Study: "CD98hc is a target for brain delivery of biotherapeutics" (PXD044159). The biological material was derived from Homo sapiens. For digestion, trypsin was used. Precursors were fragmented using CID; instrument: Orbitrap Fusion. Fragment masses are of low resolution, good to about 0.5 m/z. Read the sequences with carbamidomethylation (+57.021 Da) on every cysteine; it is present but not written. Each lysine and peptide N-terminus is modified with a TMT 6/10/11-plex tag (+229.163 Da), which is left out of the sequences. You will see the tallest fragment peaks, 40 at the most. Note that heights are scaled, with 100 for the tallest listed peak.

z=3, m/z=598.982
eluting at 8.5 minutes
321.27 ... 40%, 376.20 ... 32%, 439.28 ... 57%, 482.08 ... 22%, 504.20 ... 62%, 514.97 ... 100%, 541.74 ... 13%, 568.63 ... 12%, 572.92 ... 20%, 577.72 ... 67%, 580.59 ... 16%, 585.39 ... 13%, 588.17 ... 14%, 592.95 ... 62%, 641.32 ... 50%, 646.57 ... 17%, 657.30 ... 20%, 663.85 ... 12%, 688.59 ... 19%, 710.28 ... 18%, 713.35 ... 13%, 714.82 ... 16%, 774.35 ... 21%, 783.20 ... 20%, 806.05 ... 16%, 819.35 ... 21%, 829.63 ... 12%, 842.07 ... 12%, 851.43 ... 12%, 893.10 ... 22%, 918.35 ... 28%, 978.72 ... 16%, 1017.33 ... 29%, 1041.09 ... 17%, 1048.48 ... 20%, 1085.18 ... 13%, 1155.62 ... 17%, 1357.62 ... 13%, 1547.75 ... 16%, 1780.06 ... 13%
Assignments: 321.27 [y3++]; 376.20 [y1]; 439.28 [y5++]; 482.08 [b2]; 504.20 [y2]; 568.63 [b8-H2O++]; 577.72 [b8++]; 585.39 [y7++]; 592.95 [precursor-H2O+++]; 641.32 [y3]; 646.57 [b9++]; 657.30 [y9++]; 710.28 [b10++]; 714.82 [y10++]; 918.35 [b6]; 1017.33 [b7]
Top candidate: HDSGYEVHHQK
Est. probability: 99%
Elemental formula: C73[13C]8H121N21[15N]2O23
Calculated monoisotopic mass: 1793.9215 Da
Explained intensity: 54%
Cleavages seen: 8 of 10
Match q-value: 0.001
From protein: Amyloid-beta precursor protein (APP, P05067)
Location: 677-687
Precursor neutral mass: 1793.924 Da
Order taken from the database: S3-G4, Y5-E6